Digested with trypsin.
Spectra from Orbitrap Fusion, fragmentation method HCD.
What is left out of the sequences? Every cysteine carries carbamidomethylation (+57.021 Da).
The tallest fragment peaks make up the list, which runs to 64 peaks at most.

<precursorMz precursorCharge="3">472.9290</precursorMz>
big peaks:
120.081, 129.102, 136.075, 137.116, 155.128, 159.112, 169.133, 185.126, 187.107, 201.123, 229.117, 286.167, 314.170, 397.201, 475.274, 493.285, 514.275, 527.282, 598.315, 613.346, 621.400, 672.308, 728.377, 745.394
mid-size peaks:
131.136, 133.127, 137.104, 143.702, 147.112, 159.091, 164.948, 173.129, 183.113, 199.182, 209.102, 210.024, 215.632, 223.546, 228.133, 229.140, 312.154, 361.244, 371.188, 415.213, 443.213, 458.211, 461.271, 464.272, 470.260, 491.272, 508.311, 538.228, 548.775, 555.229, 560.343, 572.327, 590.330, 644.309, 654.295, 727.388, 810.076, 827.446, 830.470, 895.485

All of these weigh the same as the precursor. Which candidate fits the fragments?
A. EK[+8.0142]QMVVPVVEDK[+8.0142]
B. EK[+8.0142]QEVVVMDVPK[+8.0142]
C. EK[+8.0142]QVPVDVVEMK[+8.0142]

C

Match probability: 99%
Fragment matches: 137.12 y1-H2O, 155.13 y1, 286.17 y2, 312.15 internal PVD, 314.17 internal VDV, 397.20 y3-H2O, 415.21 y3, 443.21 internal DVVE, 475.27 b4-H2O, 493.29 b4, 514.28 y4, 572.33 b5-H2O, 590.33 b5, 613.35 y5, 728.38 y6, 827.45 y7